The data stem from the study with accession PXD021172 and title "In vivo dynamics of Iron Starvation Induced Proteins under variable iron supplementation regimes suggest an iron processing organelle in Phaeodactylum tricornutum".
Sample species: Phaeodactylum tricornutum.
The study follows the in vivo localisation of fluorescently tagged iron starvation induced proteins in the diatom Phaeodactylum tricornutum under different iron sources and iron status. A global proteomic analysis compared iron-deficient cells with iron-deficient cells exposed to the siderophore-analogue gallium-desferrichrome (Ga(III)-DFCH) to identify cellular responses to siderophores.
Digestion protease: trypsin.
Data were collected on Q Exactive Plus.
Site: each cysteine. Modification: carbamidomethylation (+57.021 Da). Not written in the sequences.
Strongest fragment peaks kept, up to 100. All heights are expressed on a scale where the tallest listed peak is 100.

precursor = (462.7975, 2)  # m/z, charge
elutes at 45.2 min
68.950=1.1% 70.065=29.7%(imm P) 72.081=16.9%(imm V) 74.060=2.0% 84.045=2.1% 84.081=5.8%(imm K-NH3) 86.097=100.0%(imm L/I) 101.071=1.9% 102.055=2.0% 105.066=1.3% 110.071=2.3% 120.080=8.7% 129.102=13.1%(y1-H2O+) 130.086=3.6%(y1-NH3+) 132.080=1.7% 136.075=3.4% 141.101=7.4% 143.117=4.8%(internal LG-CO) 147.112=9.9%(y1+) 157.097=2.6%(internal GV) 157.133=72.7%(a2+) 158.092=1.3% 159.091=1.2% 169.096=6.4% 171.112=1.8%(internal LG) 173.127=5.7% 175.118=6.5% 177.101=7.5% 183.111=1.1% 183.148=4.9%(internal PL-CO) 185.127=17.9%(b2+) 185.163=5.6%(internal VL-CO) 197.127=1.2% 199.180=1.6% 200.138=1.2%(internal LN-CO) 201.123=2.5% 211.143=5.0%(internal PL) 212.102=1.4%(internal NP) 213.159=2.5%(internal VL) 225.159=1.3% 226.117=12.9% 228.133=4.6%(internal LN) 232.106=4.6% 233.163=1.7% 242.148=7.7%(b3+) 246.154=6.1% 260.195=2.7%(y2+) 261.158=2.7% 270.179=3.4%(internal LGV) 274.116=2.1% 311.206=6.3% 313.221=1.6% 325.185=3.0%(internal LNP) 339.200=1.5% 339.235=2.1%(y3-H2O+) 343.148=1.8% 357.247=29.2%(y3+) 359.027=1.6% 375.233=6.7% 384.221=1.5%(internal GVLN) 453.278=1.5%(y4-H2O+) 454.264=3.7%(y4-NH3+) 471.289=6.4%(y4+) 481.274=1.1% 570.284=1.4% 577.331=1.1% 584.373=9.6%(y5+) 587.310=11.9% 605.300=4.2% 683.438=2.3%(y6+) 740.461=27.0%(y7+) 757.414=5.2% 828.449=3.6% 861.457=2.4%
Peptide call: ALGVLNPLK
Reliability: confident
Other possibilities: nothing close
Precursor error: +0.0 ppm; Intensity explained: 73%; Backbone bonds with an ion: 7 of 8; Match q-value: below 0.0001; From protein: glutamine--tRNA ligase (PTTT1_LOCUS32853, A0A8J9X464); Residues: 330-338; Protein's organism: Phaeodactylum tricornutum; Observed mass: 923.580 Da; Residues whose order the peaks leave open: A1-L2